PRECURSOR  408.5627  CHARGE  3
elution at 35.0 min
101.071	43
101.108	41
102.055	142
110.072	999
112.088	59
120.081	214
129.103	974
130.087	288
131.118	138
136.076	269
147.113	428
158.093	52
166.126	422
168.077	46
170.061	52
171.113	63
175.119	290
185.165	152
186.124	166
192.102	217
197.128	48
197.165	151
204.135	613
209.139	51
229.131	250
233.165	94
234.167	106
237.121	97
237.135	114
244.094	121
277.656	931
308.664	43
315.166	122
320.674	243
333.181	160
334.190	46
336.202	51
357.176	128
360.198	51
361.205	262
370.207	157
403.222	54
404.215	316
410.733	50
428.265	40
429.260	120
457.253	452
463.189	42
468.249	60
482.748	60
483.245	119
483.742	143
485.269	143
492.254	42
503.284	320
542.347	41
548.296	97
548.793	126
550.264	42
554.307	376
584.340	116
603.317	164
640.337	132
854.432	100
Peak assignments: [(101.071, "Q immonium"), (101.108, "a1"), (102.055, "E immonium"), (110.072, "H immonium"), (129.103, "y1-H2O"), (130.087, "y1-NH3"), (147.113, "y1"), (171.113, "int. VA"), (186.124, "y2-H2O"), (204.135, "y2"), (209.139, "int. VH-CO"), (237.135, "int. VH"), (244.094, "int. QD"), (315.166, "y3-H2O"), (320.674, "y6++"), (333.181, "y3"), (336.202, "int. VHV"), (357.176, "int. LQD"), (361.205, "b6++"), (370.207, "y7++"), (404.215, "y4"), (410.733, "b7++"), (468.249, "b4-NH3"), (482.748, "y9-H2O++"), (483.245, "y9-NH3++"), (483.742, "y9-NH3++ iso1"), (485.269, "b4"), (503.284, "y5"), (548.296, "y10++"), (548.793, "y10++ iso1"), (584.340, "b5"), (640.337, "y6"), (854.432, "y8")]
Top hit: KLQDVHVAEGK (prob. 99%)
Molecular formula: C53H90N16O17; Theoretical neutral mass: 1222.6670 Da; Precursor error: -0.6 ppm; Matched intensity: 58%; Protein: Myosin light chain kinase, smooth muscle (MYLK, Q15746); Residues: 1103-1113; Taxon: Homo sapiens; Residues the ladder does not order: L2-Q3

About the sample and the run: Sampled organism(s): Homo sapiens. Recorded for this sample: material: cells; extract: HLA class I bound peptides (immunoprecipitation); fraction: SCX fraction 2. Fragmentation was done with HCD.